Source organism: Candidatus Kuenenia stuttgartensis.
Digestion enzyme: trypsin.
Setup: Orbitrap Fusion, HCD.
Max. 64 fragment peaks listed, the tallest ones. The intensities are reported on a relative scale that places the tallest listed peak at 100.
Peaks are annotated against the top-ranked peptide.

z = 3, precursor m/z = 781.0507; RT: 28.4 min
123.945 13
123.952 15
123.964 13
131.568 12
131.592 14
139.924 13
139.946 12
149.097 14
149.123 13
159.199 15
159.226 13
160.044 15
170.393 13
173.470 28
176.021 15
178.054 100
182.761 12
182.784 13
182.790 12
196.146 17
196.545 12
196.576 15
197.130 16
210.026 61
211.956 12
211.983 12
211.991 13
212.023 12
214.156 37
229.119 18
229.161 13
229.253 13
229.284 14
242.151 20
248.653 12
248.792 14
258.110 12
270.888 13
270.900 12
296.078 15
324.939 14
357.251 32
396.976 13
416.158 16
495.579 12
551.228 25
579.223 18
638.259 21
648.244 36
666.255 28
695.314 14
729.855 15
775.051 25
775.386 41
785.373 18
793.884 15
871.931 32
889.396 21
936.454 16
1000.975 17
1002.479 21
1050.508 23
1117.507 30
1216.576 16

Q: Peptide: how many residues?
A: 19 residues in total.

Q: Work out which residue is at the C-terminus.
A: Residue: arginine (R).

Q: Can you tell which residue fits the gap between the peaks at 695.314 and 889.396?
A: The difference is 194.082, which corresponds to histidine (H) with carbamidomethylation, residue mass 194.080.

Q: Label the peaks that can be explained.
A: 695.31 is y5, 889.40 is y6, 1002.48 is y7, 1117.51 is y8, 1216.58 is y9, 729.86 is y11^2+, 793.88 is y12^2+, 871.93 is y14^2+, 936.45 is y15^2+, 1000.98 is y16^2+, 1050.51 is y17^2+, 242.15 is b2, 785.37 is y12-NH3^2+, 214.16 is a2, 775.05 is precursor-H2O^3+, 775.39 is precursor-NH3^3+

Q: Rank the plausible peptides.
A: QIVEEGVQELVDLH[Carbamidomethyl]NEYNR
Est. probability: 0.90
Competing matches: -

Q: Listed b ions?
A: b2.

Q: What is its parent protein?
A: Energy-dependent translational throttle protein EttA (oleB, Q1Q5R4, Kuenenia stuttgartiensis), residues 91 to 109.

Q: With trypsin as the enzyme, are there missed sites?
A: Zero missed sites.